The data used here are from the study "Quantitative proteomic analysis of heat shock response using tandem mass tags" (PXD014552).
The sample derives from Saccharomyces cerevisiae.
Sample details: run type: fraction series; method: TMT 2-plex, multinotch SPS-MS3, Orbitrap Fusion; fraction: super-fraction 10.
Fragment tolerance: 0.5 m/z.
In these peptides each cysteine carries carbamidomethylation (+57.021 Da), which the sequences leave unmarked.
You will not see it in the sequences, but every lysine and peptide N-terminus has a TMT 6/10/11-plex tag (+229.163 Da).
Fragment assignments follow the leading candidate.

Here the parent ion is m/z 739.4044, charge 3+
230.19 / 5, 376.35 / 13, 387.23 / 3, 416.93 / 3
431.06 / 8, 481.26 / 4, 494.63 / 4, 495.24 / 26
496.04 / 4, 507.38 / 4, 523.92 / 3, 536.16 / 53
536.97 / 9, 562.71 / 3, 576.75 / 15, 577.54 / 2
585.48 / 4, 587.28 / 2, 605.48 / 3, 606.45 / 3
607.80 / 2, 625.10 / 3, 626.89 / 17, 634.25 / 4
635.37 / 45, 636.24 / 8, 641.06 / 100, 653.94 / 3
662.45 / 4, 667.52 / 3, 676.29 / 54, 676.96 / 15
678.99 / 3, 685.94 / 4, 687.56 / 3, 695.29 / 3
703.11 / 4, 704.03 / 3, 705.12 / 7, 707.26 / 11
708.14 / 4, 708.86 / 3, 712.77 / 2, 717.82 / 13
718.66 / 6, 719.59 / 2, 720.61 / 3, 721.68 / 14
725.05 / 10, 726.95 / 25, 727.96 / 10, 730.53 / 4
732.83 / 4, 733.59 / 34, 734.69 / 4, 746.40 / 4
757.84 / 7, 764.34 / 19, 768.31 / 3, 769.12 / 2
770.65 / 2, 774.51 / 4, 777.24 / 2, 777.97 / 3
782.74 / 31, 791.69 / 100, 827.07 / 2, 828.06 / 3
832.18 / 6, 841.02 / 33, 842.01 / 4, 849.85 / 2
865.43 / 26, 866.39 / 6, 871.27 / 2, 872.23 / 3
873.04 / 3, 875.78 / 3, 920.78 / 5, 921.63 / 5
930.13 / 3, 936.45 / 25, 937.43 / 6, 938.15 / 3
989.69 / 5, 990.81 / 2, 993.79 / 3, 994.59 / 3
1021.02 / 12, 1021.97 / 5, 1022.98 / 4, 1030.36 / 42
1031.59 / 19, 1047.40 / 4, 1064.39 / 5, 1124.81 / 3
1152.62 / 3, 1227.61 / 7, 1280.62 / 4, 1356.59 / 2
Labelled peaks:
ion	m/z
b6^2+	641.06
b9^2+	791.69
b7^2+	676.29
y2	536.16
y3	635.37
prec-H2O^3+	733.59
b10^2+	841.02
y5	865.43
b4^2+	495.24
b8^2+	726.95
y6	936.45
y4	764.34
b5^2+	576.75
y1	376.35
b8-H2O^2+	717.82
y2 13C	536.97
y3 13C	636.24
y8	1227.61
y5 13C	866.39
y6 13C	937.43
b4	989.69
y4-H2O	746.40
b6	1280.62
b5	1152.62
y9^2+	678.99
y9	1356.59
b4 13C	990.81
Best match: KWSEYQATEVCK (near certain, 99%)
Bonds covered: 9 of 11; From protein: Ferrochelatase, mitochondrial (HEM15, P16622); Taxon: Saccharomyces cerevisiae; Measured neutral mass: 2215.191 Da